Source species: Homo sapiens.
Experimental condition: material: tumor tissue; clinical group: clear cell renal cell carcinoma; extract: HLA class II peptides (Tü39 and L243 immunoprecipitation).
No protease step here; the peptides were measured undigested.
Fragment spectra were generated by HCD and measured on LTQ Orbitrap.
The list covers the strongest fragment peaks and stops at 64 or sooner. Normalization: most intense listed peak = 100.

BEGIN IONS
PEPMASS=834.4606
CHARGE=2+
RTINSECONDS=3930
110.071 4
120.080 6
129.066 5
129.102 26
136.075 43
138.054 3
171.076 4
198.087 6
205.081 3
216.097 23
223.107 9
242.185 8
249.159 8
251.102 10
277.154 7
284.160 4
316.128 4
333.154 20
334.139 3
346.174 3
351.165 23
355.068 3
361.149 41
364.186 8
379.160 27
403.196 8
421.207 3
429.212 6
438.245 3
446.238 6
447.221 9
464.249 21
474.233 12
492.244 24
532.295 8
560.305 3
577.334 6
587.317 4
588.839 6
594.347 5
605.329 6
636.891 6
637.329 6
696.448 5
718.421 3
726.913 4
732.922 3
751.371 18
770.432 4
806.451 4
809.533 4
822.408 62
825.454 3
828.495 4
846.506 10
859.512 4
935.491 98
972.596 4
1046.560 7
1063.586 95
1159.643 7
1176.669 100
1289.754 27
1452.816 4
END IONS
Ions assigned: 129.066: b2, 136.075: imm(Y), 198.087: b3-H2O, 205.081: y2, 216.097: b3, 223.107: int. SY-CO, 242.185: int. LK, 249.159: int. YI-CO, 251.102: int. SY, 277.154: int. YI, 346.174: int. SYI-H2O, 351.165: a4, 361.149: b4-H2O, 364.186: int. SYI, 379.160: b4, 403.196: y7-NH3²⁺, 464.249: a5, 474.233: b5-H2O, 492.244: b5, 532.295: y9²⁺, 577.334: a6, 587.317: b6-H2O, 588.839: y10²⁺, 594.347: b11²⁺, 605.329: b6, 637.329: y5, 726.913: y12²⁺, 751.371: y6, 770.432: y13²⁺, 822.408: y7, 825.454: precursor-H2O²⁺, 828.495: b8-H2O, 846.506: b8, 935.491: y8, 1046.560: y9-NH3, 1063.586: y9, 1159.643: y10-NH3, 1176.669: y10, 1289.754: y11, 1452.816: y12
Top candidate: GASYILKLANRLYGE
Certainty: very high
Modified residues: none | Molecular formula: C76H122N20O22 | Explained intensity: 84% | Bond coverage: 11 of 14 | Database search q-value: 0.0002 | Source protein: Leukocyte elastase inhibitor (SERPINB1, P30740) | Protein's organism: Homo sapiens | Stretches of unproven order: G1-A2, L12-Y13, G14-E15